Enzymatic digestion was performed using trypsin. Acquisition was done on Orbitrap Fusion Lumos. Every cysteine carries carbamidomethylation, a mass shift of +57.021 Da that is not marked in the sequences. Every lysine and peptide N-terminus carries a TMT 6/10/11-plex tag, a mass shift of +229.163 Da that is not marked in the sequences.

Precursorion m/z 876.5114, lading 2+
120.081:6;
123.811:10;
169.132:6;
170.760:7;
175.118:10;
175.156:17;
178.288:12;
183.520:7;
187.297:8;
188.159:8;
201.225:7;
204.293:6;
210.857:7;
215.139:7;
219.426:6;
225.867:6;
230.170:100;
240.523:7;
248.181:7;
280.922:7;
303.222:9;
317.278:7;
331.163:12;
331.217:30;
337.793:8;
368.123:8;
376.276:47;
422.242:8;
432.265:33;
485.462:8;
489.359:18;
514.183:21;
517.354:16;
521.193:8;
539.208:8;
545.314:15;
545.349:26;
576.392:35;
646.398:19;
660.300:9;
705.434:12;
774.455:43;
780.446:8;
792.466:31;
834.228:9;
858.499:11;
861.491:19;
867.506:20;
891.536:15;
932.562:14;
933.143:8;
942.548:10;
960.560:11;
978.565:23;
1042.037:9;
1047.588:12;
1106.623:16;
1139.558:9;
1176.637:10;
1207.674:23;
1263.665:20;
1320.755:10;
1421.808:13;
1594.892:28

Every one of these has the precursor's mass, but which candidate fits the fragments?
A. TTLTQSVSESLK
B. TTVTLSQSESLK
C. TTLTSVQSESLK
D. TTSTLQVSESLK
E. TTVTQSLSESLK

Final answer: A, TTLTQSVSESLK.

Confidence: very high, 99%
Peak annotations: y1 = 376.28 | y2 = 489.36 | y3 = 576.39 | y4 = 705.43 | y5 = 792.47 | y6 = 891.54 | y7 = 978.57 | y8 = 1106.62 | y9 = 1207.67 | y10 = 1320.76 | y11 = 1421.81 | b1 = 331.22 | b2 = 432.27 | b3 = 545.35 | b4 = 646.40 | b5 = 774.46 | b6 = 861.49 | b7 = 960.56 | b8 = 1047.59 | b9 = 1176.64 | b10 = 1263.67 | b7-H2O = 942.55 | a1 = 303.22 | a3 = 517.35 | a7 = 932.56 | prec-H2O^2+ = 867.51 | int TL = 215.14 | intact tag = 230.17